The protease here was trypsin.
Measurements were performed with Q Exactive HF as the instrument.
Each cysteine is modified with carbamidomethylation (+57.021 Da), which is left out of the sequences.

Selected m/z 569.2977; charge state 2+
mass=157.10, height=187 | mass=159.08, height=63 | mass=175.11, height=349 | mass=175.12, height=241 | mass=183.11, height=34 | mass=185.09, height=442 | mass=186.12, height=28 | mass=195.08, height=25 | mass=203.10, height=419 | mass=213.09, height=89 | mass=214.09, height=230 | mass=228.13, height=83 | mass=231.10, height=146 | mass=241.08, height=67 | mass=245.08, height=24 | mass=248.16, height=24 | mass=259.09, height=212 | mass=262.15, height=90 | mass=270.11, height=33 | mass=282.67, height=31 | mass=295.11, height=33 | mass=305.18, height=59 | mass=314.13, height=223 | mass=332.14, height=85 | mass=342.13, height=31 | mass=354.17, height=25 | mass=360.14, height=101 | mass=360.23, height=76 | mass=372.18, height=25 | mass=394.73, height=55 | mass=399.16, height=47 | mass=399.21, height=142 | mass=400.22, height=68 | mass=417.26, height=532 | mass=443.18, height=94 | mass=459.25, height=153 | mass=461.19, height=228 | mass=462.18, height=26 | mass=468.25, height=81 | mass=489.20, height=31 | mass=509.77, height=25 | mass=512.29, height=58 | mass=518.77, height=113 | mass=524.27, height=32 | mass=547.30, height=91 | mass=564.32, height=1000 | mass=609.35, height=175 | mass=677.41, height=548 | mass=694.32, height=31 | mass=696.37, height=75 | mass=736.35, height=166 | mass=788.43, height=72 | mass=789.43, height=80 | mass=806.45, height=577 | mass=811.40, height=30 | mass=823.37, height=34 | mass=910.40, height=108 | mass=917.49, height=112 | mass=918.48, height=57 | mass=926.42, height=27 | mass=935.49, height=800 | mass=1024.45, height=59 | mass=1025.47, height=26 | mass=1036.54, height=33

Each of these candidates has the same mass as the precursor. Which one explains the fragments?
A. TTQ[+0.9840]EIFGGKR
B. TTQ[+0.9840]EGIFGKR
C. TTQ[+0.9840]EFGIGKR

TTQ[+0.9840]EIFGGKR, labeled A. Matching b and y ions: 14 for A, 11 for B and 11 for C.

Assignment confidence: high, 99%
Marked peaks: a2 (175.11) | y1 (175.12) | b2-H2O (185.09) | internal GK (186.12) | b2 (203.10) | internal TQ[+0.9840]-H2O (213.09) | internal TQ[+0.9840] (231.10) | internal Q[+0.9840]E-H2O (241.08) | internal Q[+0.9840]E (259.09) | y5^2 (282.67) | b3-H2O (314.13) | b3 (332.14) | internal TQ[+0.9840]E-H2O (342.13) | internal TQ[+0.9840]E (360.14) | y3 (360.23) | y7-H2O^2 (394.73) | y4 (417.26) | b4-H2O (443.18) | y8-H2O^2 (459.25) | b4 (461.19) | y8^2 (468.25) | y9-H2O^2 (509.77) | y9^2 (518.77) | y5-NH3 (547.30) | y5 (564.32) | y6 (677.41) | y7 (806.45) | y8-H2O (917.49) | y8 (935.49) | y9 (1036.54)